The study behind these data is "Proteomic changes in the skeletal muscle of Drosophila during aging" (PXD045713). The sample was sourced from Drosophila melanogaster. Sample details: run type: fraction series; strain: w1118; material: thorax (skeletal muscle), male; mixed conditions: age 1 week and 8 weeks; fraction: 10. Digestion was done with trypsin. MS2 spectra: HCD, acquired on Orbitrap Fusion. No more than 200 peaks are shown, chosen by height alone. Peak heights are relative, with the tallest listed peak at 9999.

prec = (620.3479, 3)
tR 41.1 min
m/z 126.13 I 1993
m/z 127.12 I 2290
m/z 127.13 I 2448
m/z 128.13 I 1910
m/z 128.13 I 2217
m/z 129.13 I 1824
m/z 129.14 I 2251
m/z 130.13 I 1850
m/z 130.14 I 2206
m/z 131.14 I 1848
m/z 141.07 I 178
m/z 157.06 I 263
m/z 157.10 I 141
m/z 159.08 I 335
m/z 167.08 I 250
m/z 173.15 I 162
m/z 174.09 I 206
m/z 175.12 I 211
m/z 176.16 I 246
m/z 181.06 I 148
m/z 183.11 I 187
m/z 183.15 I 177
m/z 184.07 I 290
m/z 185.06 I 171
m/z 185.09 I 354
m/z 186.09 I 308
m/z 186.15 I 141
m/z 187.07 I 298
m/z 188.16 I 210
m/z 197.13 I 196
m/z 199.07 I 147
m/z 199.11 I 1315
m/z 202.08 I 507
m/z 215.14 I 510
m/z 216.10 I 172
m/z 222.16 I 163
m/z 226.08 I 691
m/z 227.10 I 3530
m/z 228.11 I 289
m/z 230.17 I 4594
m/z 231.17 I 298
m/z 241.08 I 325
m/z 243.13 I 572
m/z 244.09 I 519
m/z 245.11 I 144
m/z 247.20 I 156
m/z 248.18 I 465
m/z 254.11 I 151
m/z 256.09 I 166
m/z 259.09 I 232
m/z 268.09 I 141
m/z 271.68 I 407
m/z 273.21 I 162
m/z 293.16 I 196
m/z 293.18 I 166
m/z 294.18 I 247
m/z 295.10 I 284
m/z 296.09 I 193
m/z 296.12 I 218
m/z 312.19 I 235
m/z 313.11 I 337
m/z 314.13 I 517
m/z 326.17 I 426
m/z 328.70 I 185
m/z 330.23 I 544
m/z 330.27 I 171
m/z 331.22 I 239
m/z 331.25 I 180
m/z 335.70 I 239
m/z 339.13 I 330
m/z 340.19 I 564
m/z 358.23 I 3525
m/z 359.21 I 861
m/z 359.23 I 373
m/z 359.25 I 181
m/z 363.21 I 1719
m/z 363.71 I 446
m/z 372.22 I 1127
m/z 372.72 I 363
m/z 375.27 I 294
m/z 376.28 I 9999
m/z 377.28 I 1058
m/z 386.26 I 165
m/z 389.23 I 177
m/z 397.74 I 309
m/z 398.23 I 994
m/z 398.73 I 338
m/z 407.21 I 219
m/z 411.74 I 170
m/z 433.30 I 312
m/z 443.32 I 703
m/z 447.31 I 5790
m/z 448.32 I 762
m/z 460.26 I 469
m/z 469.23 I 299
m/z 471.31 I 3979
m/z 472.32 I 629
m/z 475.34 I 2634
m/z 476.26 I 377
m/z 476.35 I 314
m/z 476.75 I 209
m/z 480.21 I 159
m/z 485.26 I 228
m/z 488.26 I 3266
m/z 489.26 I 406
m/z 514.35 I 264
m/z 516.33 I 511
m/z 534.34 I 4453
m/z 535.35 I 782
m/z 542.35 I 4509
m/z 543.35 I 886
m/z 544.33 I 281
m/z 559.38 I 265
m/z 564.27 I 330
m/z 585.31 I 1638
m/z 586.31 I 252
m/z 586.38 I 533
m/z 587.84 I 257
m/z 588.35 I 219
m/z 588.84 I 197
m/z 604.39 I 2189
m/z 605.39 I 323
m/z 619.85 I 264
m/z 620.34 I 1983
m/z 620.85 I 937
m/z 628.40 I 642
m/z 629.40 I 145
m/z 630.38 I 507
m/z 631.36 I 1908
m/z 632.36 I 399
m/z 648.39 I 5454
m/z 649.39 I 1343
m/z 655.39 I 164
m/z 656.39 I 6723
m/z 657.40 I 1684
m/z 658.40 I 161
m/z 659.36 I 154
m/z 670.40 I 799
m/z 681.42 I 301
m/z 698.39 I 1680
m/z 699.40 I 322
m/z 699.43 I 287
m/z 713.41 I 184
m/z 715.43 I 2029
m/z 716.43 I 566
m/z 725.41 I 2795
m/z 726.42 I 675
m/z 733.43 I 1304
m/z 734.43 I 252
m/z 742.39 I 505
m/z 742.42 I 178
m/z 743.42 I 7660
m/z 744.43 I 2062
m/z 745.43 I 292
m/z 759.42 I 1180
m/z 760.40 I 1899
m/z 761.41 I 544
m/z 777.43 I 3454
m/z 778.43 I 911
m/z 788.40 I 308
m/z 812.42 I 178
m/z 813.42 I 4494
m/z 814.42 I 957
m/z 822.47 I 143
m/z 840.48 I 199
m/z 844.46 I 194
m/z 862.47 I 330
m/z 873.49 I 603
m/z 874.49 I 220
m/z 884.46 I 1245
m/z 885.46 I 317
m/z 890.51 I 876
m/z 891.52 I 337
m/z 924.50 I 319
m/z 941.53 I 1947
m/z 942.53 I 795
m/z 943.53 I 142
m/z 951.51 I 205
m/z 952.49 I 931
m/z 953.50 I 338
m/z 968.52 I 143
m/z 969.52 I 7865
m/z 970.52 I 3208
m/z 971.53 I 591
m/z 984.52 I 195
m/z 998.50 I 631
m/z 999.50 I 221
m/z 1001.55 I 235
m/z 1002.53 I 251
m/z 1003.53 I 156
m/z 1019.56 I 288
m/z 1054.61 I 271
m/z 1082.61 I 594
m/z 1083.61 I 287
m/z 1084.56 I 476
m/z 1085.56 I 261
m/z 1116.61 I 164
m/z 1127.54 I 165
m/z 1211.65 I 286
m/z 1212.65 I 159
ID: (tmt)-QIANSPEIENSAK(tmt) [0.99]
Elemental formula: C74[13C]8H137N19[15N]2O27
Theoretical neutral mass: 1858.0202 Da
Share of listed intensity explained: 75%
Bond coverage: 12 of 12
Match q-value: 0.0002
Residues whose order the peaks leave open: none
Annotated peaks: 126.13 reporter, 127.12 reporter, 127.13 reporter, 128.13 reporter, 128.13 reporter, 129.13 reporter, 129.14 reporter, 130.13 reporter, 130.14 reporter, 131.14 reporter, 141.07 internal-SA-18, 157.10 internal-SP-28, 159.08 internal-SA, 167.08 internal-SP-18, 174.09 internal-NS-28, 184.07 internal-NS-18, 185.09 internal-SP, 186.09 internal-AN, 199.11 internal-PE-28, 202.08 internal-NS, 215.14 internal-EI-28, 216.10 internal-EN-28, 226.08 internal-EN-18, 227.10 internal-PE, 228.11 internal-PE 13C, 230.17 tag ion, 231.17 tag ion 13C, 243.13 internal-EI, 244.09 internal-EN, 296.12 internal-SPE-18, 314.13 internal-SPE, 330.23 a1, 340.19 internal-PEI, 358.23 b1, 359.23 b1 13C, 359.25 y1-17, 376.28 y1, 377.28 y1 13C, 443.32 a2, 447.31 y2, 448.32 y2 13C, 469.23 internal-PEIE, 471.31 b2, 472.32 b2 13C, 514.35 a3, 516.33 y3-18, 534.34 y3, 535.35 y3 13C, 542.35 b3, 543.35 b3 13C, 620.34 p^3, 628.40 a4, 629.40 a4 13C, 630.38 y4-18, 631.36 y4-17, 632.36 y4-17 13C, 648.39 y4, 649.39 y4 13C, 656.39 b4, 657.40 b4 13C, 658.40 b4 13C2, 715.43 a5, 716.43 a5 13C, 725.41 b5-18, 726.42 b5-18 13C, 743.42 b5, 744.43 b5 13C, 745.43 b5 13C2, 759.42 y5-18, 760.40 y5-17, 761.41 y5-17 13C, 777.43 y5, 778.43 y5 13C, 822.47 b6-18, 840.48 b6, 873.49 y6-17, 874.49 y6-17 13C, 890.51 y6, 891.52 y6 13C, 941.53 a7, 942.53 a7 13C, 943.53 a7 13C2, 951.51 b7-18, 952.49 b7-17, 953.50 b7-17 13C, 969.52 b7, 970.52 b7 13C, 971.53 b7 13C2, 1001.55 y7-18, 1002.53 y7-17, 1003.53 y7-17 13C, 1019.56 y7, 1054.61 a8, 1082.61 b8, 1083.61 b8 13C, 1116.61 y8, 1211.65 b9, 1212.65 b9 13C